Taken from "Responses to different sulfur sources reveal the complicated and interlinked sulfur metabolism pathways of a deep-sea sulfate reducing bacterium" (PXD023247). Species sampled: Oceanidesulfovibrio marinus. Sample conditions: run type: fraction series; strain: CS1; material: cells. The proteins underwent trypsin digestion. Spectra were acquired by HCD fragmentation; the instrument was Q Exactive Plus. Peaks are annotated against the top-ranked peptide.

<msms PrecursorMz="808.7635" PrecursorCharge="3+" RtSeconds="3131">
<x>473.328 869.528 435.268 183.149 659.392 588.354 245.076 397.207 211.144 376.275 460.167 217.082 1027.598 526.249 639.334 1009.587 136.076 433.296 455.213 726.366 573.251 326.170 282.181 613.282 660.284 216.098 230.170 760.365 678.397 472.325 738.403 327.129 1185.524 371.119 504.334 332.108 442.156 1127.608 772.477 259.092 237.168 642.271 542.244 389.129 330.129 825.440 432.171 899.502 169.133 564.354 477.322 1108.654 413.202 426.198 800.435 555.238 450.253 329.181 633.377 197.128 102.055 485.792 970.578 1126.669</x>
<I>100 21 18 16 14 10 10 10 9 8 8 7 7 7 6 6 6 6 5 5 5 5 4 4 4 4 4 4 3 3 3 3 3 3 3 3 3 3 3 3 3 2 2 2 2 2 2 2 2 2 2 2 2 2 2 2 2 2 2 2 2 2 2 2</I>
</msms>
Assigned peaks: 102.055: imm E, 169.133: internal PV-CO, 183.149: internal PI-CO, 197.128: internal PV, 211.144: internal PI, 216.098: internal SGA, 217.082: a2, 230.170: whole tag, 237.168: y2²⁺, 245.076: b2, 259.092: internal EE, 282.181: internal PIA, 326.170: internal PVE, 329.181: internal SGAL, 330.129: internal EEA, 332.108: b3, 371.119: b4-H2O, 376.275: y1, 389.129: b4, 397.207: internal PIAD, 413.202: internal SPVE, 432.171: a5, 435.268: y6²⁺, 442.156: b5-H2O, 455.213: internal PVEE, 460.167: b5, 473.328: y2, 485.792: y7²⁺, 526.249: internal PVEEA, 555.238: b6-H2O, 573.251: b6, 588.354: y3, 639.334: internal PVEEAL, 642.271: b7-H2O, 659.392: y4, 660.284: b7, 772.477: y5, 869.528: y6, 970.578: y7, 1009.587: y8-H2O, 1027.598: y8, 1108.654: y9-H2O, 1126.669: y9, 1185.524: b12
Peptide call: DESGALSPVEEALVGTPIADPK[TMT6plex], 99%
PTMs: a TMT 6/10/11-plex tag on K22; Error: +2.2 ppm; Intensity explained: 84%; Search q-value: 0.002; Organism: Oceanidesulfovibrio marinus